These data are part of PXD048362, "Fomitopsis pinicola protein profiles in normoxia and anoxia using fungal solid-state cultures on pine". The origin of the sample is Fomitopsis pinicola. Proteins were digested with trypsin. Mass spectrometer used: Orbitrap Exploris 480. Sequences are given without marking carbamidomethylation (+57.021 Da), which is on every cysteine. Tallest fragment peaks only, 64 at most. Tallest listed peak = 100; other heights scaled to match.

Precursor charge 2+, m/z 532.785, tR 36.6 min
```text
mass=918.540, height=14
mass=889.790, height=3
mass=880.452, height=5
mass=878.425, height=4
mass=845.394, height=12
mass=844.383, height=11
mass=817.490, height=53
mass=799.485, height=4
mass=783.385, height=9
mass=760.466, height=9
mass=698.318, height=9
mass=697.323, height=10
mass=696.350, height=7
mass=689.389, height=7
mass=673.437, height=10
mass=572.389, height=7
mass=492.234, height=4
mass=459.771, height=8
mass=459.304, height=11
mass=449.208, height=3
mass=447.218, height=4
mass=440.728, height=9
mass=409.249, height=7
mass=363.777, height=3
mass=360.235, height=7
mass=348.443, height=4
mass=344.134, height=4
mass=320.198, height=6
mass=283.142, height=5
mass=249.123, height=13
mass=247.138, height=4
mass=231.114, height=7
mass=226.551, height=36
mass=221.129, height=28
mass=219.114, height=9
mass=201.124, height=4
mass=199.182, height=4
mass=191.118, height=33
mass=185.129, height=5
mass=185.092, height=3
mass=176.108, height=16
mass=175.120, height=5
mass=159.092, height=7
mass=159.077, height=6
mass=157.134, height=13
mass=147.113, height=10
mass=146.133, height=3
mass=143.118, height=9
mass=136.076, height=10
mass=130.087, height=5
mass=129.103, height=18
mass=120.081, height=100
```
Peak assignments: imm(F) 120.081, y1-18 129.103, y1-17 130.087, y1 147.113, a2 157.134, b2 185.129, y2-17 201.124, y8^2+ 440.728, internal EFTA 449.208, y6 696.350, y7 783.385, y8 880.452
Possible peptides:
1. ALPSTEFTAK, probability 90%
PTMs: none
Elemental formula: C48H77N11O16
Monoisotopic mass: 1063.5550 Da
Share of listed intensity explained: 32%
Bonds covered: 4 of 9
Neutral mass: 1063.555 Da
Order not shown by the fragments: A1-L2, T5-A9